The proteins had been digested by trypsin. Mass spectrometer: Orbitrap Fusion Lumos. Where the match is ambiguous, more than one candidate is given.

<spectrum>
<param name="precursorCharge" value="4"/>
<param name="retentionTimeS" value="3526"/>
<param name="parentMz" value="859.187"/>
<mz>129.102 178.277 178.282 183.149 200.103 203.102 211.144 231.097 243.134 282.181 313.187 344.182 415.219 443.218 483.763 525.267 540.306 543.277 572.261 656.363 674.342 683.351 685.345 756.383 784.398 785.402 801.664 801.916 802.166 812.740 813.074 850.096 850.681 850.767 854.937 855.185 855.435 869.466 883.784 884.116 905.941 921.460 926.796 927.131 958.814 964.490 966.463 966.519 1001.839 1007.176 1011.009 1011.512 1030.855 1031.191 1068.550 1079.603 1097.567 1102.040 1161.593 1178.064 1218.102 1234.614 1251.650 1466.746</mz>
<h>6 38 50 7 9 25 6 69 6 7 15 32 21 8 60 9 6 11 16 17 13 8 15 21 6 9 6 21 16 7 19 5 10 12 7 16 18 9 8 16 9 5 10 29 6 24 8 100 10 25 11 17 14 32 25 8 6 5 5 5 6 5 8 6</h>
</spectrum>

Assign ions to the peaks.
y3 +HMR at 443.218; y4 +E at 572.261; y5 +I at 685.345; y6 +A at 756.383; y7 +L at 869.466; y8 +P at 966.519; y8²⁺ at 483.763; y9 +I at 1079.603; y9²⁺ at 540.306; y11 +GD at 1251.650; y12²⁺ +N at 683.351; y13 +T at 1466.746; y14²⁺ +T at 784.398; y16²⁺ +NE at 905.941; y18²⁺ +PI at 1011.009; y18³⁺ at 674.342; y22²⁺ at 1218.102; y23³⁺ +L at 850.096; y24³⁺ +T at 883.784; y25³⁺ +E at 926.796; y26³⁺ +L at 964.490; y27³⁺ +Q at 1007.176; y28³⁺ +A at 1030.855; y29³⁺ +L at 1068.550; y29⁴⁺ at 801.664; b2 +TE at 231.097; b3 +L at 344.182; b4 +A at 415.219; b5 +Q at 543.277; b6 +L at 656.363; b7 +E at 785.402; b22²⁺ at 1178.064; b23²⁺ +I at 1234.614; b5-H2O at 525.267; a2 at 203.102; p-NH3⁴⁺ at 854.937; internal PI-CO at 183.149; internal AQ at 200.103; internal PI at 211.144; internal EL at 243.134; internal PLA at 282.181; internal LAQ at 313.187; y29⁴⁺+i at 801.916; y29⁴⁺+2i at 802.166; p-NH3⁴⁺+i at 855.185; p-NH3⁴⁺+2i at 855.435; y24³⁺+i at 884.116; y25³⁺+i at 927.131; y18²⁺+i at 1011.512; y28³⁺+i at 1031.191

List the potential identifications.
TELAQLETLDNGKPINETTNGDIPLAIEHMR
Estimated probability: 99%